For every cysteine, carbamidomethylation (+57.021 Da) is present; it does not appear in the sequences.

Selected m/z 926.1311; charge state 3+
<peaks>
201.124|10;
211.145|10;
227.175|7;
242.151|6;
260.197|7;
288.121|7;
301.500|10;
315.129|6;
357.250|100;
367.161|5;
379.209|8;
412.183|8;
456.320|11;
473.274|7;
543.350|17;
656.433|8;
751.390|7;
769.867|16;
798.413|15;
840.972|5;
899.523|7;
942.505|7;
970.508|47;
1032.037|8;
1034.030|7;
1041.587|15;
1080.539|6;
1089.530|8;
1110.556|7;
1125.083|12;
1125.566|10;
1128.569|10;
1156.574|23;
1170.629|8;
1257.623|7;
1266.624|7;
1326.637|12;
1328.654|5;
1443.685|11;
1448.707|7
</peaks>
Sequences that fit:
- LRVENADTAWTADYEAGQEISVPLK, probability 99%
Explained intensity: 67% | Cleavages seen: 13 of 24 | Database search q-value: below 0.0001 | Protein match: Phosphoribosylformylglycinamidine synthase subunit PurQ (purQ, A0ABY6I7X8) | Protein's organism: Streptomyces peucetius | Measured neutral mass: 2775.371 Da | Residues the ladder does not order: L1-D7, T8-A9, A16-E19, L24-K25
Labelled peaks: 357.25 y3, 970.51 b9, 1156.57 b10, 543.35 y5, 798.41 b7, 1041.59 y10, 1443.69 b13, 456.32 y4, 211.15 PL internal, 201.12 IS internal, 1170.63 y11, 656.43 y6, 1448.71 y13, 288.12 ADT internal, 260.20 y2, 1257.62 b11, 751.39 y14-H2O²⁺, 942.51 a9, 315.13 ENA internal, 1328.65 b12

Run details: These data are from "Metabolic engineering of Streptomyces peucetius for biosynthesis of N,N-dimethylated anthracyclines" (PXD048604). Sample from Streptomyces peucetius subsp. caesius. Proteolytic enzyme: trypsin. MS instrument: Q Exactive HF | fragmentation: HCD.